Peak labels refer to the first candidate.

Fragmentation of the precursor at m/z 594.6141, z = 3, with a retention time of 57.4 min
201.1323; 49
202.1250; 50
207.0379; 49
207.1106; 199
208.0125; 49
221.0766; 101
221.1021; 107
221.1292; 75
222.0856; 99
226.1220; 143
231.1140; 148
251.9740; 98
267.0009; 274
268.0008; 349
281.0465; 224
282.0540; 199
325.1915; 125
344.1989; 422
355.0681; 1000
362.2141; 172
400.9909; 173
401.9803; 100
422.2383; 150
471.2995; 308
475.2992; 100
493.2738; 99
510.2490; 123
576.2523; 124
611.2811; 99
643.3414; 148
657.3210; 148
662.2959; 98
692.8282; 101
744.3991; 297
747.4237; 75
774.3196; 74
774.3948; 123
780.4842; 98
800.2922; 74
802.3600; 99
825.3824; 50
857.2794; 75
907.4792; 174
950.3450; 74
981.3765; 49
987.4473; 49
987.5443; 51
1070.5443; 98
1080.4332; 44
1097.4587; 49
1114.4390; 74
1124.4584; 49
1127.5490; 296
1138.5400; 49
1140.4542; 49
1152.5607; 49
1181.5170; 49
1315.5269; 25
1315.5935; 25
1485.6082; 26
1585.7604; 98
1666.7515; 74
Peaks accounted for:
mz,ion
207.1106,a_2
471.2995,y_4
643.3414,y_6
657.3210,y_11^2
692.8282,y_12^2
744.3991,y_7
907.4792,y_8
1070.5443,y_9
1127.5490,y_10
Match: FSYAWGYYTGDPAKR (prob. 0.99)
PTMs: none
Formula: C85H112N20O23
Cleavages seen: 8 of 14
Observed mass: 1780.820 Da
Residues whose order the peaks leave open: F1-Y3, G10-D11, P12-R15

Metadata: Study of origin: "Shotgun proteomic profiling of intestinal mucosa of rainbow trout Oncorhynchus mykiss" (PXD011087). Sample: Oncorhynchus mykiss. Conditions of this sample: material: posterior intestinal mucosa; treatment: Yersinia ruckeri biotype 2 (A7959-11) bath exposure; time: 3 days post exposure; extract: FASP tryptic digest. The protease here was trypsin. Which instrument? TripleTOF 5600.